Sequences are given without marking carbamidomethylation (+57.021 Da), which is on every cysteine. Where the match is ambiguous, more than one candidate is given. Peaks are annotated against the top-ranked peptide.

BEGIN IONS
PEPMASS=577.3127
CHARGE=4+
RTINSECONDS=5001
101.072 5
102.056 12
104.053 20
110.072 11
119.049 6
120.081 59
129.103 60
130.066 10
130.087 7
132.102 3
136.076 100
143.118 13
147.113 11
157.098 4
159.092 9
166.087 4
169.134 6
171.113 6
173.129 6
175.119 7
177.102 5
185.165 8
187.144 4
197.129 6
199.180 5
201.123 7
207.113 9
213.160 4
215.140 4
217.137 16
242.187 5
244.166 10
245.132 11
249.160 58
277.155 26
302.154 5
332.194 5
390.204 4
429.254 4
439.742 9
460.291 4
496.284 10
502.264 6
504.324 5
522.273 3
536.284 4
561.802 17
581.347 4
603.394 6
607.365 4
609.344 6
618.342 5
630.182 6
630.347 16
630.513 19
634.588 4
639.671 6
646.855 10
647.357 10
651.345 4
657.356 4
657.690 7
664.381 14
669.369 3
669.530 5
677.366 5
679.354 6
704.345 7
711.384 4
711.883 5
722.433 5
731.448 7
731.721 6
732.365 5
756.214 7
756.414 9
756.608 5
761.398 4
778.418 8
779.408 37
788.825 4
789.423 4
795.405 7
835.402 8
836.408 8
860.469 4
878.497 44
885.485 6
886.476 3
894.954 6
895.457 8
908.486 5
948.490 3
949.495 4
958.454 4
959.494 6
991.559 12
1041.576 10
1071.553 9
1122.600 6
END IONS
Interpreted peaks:
| m/z | ion |
|---|---|
| 101.072 | Q immonium |
| 102.056 | E immonium |
| 104.053 | M immonium |
| 120.081 | F immonium |
| 129.103 | y(1)-H2O |
| 130.087 | y(1)-NH3 |
| 136.076 | Y immonium |
| 143.118 | internal GI-CO |
| 147.113 | y(1) |
| 171.113 | internal GI |
| 185.165 | internal LV-CO |
| 213.160 | internal LV |
| 217.137 | internal IM-CO |
| 242.187 | internal LK |
| 245.132 | internal IM |
| 249.160 | a(2) |
| 277.155 | b(2) |
| 302.154 | internal GIM |
| 332.194 | y(3) |
| 390.204 | y(7)^2+ |
| 439.742 | y(8)^2+ |
| 460.291 | y(4) |
| 496.284 | y(9)^2+ |
| 536.284 | b(9)^2+ |
| 561.802 | y(10)^2+ |
| 607.365 | y(5) |
| 609.344 | y(11)-H2O^2+ |
| 618.342 | y(11)^2+ |
| 639.671 | y(17)^3+ |
| 646.855 | y(12)^2+ |
| 647.357 | y(6)-NH3 |
| 664.381 | y(6) |
| 677.366 | y(18)^3+ |
| 711.384 | y(13)^2+ |
| 711.883 | y(13)^2+ isotope |
| 722.433 | b(6) |
| 731.721 | y(19)^3+ |
| 761.398 | y(7)-H2O |
| 779.408 | y(7) |
| 860.469 | y(8)-H2O |
| 885.485 | b(7) |
| 894.954 | y(16)^2+ |
| 895.457 | y(16)^2+ isotope |
| 991.559 | y(9) |
| 1071.553 | b(9) |
| 1122.600 | y(10) |
Suggested sequence: IYLKGFYEGIMLVDGFKGQK
ID confidence: 0.99
Also possible: -
Elemental formula: C110H168N24O28S
Calculated mass: 2305.2181 Da
Explained intensity: 63%
Bonds covered: 17 of 19
Protein match: Leucine--tRNA ligase, cytoplasmic (LARS1, Q9P2J5)
Location: 467-486
Species: Homo sapiens
Observed mass: 2305.222 Da

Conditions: Material from Homo sapiens was analysed. Sample conditions: extract: K-GG peptide immunoprecipitation. The digesting enzyme was trypsin. The fragments were produced by HCD.